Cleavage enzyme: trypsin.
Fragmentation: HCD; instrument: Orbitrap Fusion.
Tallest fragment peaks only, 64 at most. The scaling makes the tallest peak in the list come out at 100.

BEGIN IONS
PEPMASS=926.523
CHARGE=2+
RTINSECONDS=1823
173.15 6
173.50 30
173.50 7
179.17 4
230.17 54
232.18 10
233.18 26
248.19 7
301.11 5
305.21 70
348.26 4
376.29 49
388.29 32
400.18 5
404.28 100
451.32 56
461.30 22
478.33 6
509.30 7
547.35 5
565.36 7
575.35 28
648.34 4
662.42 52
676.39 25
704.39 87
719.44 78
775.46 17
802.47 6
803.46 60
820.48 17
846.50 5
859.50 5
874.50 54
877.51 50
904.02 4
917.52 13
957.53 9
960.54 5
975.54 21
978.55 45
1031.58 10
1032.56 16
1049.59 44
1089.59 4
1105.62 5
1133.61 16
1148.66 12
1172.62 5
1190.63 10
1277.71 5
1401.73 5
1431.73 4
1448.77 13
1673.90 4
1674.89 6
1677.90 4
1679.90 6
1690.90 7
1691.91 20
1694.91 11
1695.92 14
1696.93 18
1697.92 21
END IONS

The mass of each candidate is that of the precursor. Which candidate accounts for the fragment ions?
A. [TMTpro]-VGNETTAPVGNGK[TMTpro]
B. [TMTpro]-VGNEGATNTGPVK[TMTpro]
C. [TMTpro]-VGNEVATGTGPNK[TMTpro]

Best fit: C
For the b and y ions, the match counts are 9 for A, 9 for B and 22 for C.

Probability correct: 99%
Fragment matches:
y1	451.32
y2	565.36
y3	662.42
y4	719.44
y5	820.48
y6	877.51
y7	978.55
y8	1049.59
y9	1148.66
y10	1277.71
y12	1448.77
b1	404.28
b2	461.30
b3	575.35
b4	704.39
b5	803.46
b6	874.50
b7	975.54
b8	1032.56
b9	1133.61
b10	1190.63
b12	1401.73
y5-H2O	802.47
y6-H2O	859.50
y7-H2O	960.54
y8-H2O	1031.58
y12-NH3	1431.73
b7-H2O	957.53
b10-H2O	1172.62
a1	376.29
a3	547.35
a4	676.39
a5	775.46
a6	846.50
a9	1105.62
precursor-H2O^2+	917.52
int GNE	301.11
int GNEV	400.18
whole tag	305.21